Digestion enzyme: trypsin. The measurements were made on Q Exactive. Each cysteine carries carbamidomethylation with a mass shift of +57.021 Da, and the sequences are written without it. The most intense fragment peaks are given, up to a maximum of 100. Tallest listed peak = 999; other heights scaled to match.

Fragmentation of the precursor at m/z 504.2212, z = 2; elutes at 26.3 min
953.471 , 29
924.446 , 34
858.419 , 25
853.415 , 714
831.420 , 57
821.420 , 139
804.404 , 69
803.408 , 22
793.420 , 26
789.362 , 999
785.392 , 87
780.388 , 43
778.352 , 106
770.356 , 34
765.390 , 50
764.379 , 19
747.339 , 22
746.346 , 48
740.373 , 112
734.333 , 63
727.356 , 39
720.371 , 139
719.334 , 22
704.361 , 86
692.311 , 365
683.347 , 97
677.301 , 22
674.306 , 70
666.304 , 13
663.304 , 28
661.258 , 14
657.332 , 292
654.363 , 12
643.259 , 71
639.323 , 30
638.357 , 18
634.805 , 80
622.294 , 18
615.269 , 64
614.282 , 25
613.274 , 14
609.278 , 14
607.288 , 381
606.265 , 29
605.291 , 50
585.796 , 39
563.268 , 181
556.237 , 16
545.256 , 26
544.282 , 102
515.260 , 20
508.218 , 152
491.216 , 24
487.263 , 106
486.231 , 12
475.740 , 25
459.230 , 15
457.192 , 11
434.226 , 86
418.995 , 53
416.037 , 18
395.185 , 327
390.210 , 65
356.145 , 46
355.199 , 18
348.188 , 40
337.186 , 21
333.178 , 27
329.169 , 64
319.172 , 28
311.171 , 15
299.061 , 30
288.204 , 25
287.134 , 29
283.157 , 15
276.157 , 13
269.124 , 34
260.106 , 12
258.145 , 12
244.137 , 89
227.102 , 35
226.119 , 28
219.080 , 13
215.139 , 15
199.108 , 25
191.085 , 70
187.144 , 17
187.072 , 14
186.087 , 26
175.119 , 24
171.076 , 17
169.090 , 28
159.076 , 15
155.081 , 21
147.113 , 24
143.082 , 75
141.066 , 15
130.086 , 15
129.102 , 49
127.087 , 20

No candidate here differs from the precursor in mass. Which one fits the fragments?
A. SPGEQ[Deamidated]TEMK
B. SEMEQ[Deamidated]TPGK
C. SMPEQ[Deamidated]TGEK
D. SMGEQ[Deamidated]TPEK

Which one? C, SMPEQ[Deamidated]TGEK. Matched b and y ions: 1 for A, 1 for B, 9 for C and 5 for D.

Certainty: almost certain, 99%
What each peak is: {"y1-H2O": 129.102, "y1-NH3": 130.086, "y1": 147.113, "a2": 191.085, "b2": 219.080, "y2-H2O": 258.145, "y2": 276.157, "y3": 333.178, "int. PEQ[Deamidated]": 356.145, "y7++": 395.185, "y4": 434.226, "int. PEQ[Deamidated]T": 457.192, "y5-H2O": 545.256, "y5": 563.268, "int. PEQ[Deamidated]TGE": 643.259, "y6-H2O": 674.306, "y6": 692.311, "y7": 789.362}